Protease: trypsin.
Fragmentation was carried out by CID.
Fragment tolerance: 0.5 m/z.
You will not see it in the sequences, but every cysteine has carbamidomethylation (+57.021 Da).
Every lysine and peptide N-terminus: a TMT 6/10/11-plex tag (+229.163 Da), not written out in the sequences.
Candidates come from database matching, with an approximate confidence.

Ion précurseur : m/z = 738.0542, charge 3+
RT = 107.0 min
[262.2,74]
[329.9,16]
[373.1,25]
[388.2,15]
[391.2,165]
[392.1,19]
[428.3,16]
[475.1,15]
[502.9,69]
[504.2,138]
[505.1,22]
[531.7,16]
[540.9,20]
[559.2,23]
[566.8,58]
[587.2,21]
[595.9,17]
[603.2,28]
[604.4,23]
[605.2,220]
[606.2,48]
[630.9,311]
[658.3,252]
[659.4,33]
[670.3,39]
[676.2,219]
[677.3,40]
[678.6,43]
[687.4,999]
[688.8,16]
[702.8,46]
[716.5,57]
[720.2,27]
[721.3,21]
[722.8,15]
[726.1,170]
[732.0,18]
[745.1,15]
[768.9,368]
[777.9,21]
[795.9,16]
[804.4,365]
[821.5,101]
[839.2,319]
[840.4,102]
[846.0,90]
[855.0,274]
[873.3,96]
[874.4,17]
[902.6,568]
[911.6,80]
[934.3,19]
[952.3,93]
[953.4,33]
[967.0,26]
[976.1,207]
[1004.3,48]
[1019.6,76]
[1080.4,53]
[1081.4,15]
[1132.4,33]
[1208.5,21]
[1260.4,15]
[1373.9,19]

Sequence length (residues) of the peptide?
It has 17 residues.

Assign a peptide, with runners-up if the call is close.
TDLVSQMQQLYATLESR
Estimated probability: 0.99
Competing matches: none in contention

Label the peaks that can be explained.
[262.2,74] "?"
[329.9,16] "?"
[373.1,25] "?"
[388.2,15] "?"
[391.2,165] "y3"
[392.1,19] "y3 13C"
[428.3,16] "?"
[475.1,15] "?"
[502.9,69] "?"
[504.2,138] "y4"
[505.1,22] "y4 13C"
[531.7,16] "?"
[540.9,20] "?"
[559.2,23] "b3"
[566.8,58] "b8^2+"
[587.2,21] "y5-18"
[595.9,17] "?"
[603.2,28] "?"
[604.4,23] "?"
[605.2,220] "y5"
[606.2,48] "y5 13C"
[630.9,311] "b9^2+"
[658.3,252] "b4"
[659.4,33] "b4 13C"
[670.3,39] "y11^2+"
[676.2,219] "y6"
[677.3,40] "y6 13C"
[678.6,43] "?"
[687.4,999] "b10^2+"
[688.8,16] "?"
[702.8,46] "?"
[716.5,57] "?"
[720.2,27] "?"
[721.3,21] "?"
[722.8,15] "?"
[726.1,170] "?"
[732.0,18] "?"
[745.1,15] "?"
[768.9,368] "b11^2+"
[777.9,21] "y13^2+"
[795.9,16] "?"
[804.4,365] "b12^2+"
[821.5,101] "?"
[839.2,319] "y7"
[840.4,102] "y7 13C"
[846.0,90] "b13-18^2+"
[855.0,274] "b13^2+"
[873.3,96] "b6"
[874.4,17] "b6 13C"
[902.6,568] "b14-18^2+"
[911.6,80] "b14^2+"
[934.3,19] "?"
[952.3,93] "y8"
[953.4,33] "y8 13C"
[967.0,26] "b15-18^2+"
[976.1,207] "b15^2+"
[1004.3,48] "b7"
[1019.6,76] "b16^2+"
[1080.4,53] "y9"
[1081.4,15] "y9 13C"
[1132.4,33] "b8"
[1208.5,21] "y10"
[1260.4,15] "?"
[1373.9,19] "?"

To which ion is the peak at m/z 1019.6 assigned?
m/z 1019.6: b16^2+, the first 16 residues (TDLVSQMQQLYATLES), charge 2+.